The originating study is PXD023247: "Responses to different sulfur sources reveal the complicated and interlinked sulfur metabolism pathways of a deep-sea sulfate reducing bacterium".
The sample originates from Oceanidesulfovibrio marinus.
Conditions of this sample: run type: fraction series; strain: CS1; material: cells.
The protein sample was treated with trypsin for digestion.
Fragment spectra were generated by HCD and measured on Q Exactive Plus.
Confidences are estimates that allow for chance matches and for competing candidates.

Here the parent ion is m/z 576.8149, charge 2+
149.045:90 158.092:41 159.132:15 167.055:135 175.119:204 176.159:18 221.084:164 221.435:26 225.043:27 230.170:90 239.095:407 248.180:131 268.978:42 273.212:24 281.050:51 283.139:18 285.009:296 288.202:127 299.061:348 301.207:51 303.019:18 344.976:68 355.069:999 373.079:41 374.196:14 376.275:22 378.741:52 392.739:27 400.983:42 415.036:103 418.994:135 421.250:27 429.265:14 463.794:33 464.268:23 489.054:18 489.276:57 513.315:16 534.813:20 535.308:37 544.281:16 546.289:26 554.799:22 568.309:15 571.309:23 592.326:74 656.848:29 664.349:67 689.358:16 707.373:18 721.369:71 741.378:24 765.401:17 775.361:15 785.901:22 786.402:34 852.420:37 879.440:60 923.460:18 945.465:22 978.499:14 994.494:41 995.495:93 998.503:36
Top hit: [TMT6plex]-AYAETNVR [0.85]
Chemical formula: C47[13C]4H82N13[15N]O16 | Calculated mass: 1151.6138 Da | Precursor mass error: +1.3 ppm | Taxon: Oceanidesulfovibrio marinus | Precursor neutral mass: 1151.615 Da | Peptide ends: one end was not made by the enzyme | Order not shown by the fragments: none
Peak labels:
149.045 90 unassigned
158.092 41 y1-NH3
159.132 15 unassigned
167.055 135 unassigned
175.119 204 y1
176.159 18 unassigned
221.084 164 unassigned
221.435 26 unassigned
225.043 27 unassigned
230.170 90 whole tag
239.095 407 unassigned
248.180 131 unassigned
268.978 42 unassigned
273.212 24 a1
281.050 51 unassigned
283.139 18 unassigned
285.009 296 unassigned
288.202 127 unassigned
299.061 348 unassigned
301.207 51 b1
303.019 18 unassigned
344.976 68 unassigned
355.069 999 unassigned
373.079 41 unassigned
374.196 14 unassigned
376.275 22 unassigned
378.741 52 unassigned
392.739 27 unassigned
400.983 42 unassigned
415.036 103 unassigned
418.994 135 unassigned
421.250 27 unassigned
429.265 14 unassigned
463.794 33 unassigned
464.268 23 b2
489.054 18 unassigned
489.276 57 y4
513.315 16 unassigned
534.813 20 unassigned
535.308 37 b3
544.281 16 unassigned
546.289 26 unassigned
554.799 22 unassigned
568.309 15 unassigned
571.309 23 unassigned
592.326 74 unassigned
656.848 29 unassigned
664.349 67 b4
689.358 16 y6
707.373 18 unassigned
721.369 71 unassigned
741.378 24 unassigned
765.401 17 b5
775.361 15 unassigned
785.901 22 unassigned
786.402 34 unassigned
852.420 37 y7
879.440 60 b6
923.460 18 unassigned
945.465 22 unassigned
978.499 14 b7
994.494 41 unassigned
995.495 93 unassigned
998.503 36 unassigned